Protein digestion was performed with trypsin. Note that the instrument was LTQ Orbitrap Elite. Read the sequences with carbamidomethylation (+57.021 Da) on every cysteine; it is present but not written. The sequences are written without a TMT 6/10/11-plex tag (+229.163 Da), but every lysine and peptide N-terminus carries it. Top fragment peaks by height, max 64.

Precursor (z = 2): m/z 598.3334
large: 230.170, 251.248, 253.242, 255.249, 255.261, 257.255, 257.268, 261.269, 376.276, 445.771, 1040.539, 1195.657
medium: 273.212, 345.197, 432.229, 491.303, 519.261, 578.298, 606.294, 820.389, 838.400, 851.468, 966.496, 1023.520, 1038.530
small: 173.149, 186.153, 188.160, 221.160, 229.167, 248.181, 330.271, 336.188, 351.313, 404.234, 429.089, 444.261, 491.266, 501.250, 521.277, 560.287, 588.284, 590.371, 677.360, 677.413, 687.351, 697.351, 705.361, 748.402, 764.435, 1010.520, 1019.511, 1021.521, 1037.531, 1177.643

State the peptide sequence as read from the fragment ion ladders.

Since the precursor at m/z 598.3334 has charge 2+, its neutral mass is 1194.652 Da.

Beginning at water plus a proton (19.018), read the y ions from the C-terminus:
y1 376.276: +357.258 = K(+229.16)
y2 491.303: +115.027 = D
y3 590.371: +99.068 = V
y5 764.435: +174.064 = a gap consistent with S + S
y6 851.468: +87.033 = S
MH+ - last y ion: 344.19 = D with the terminal +229.16

b fragments, read from the N-terminus, starting with one proton (1.007):
b1 345.197: +344.190 = D with the terminal +229.16
b2 432.229: +87.032 = S
b3 519.261: +87.032 = S
b4 606.294: +87.033 = S
b5 705.361: +99.067 = V
b6 820.389: +115.028 = D
What is left from the last b ion to MH+ less water: 357.26 = K(+229.16)

With a calculated mass of 1194.650 Da, DSSSVDK is the matched peptide.

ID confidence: confident, 99%
Ion assignments:
m/z 376.276: y1
m/z 491.303: y2
m/z 590.371: y3
m/z 764.435: y5
m/z 851.468: y6
m/z 345.197: b1
m/z 432.229: b2
m/z 519.261: b3
m/z 606.294: b4
m/z 705.361: b5
m/z 820.389: b6
m/z 501.250: b3-H2O
m/z 588.284: b4-H2O
m/z 687.351: b5-H2O
m/z 404.234: a2
m/z 491.266: a3
m/z 578.298: a4
m/z 1195.657: prec
m/z 230.170: whole tag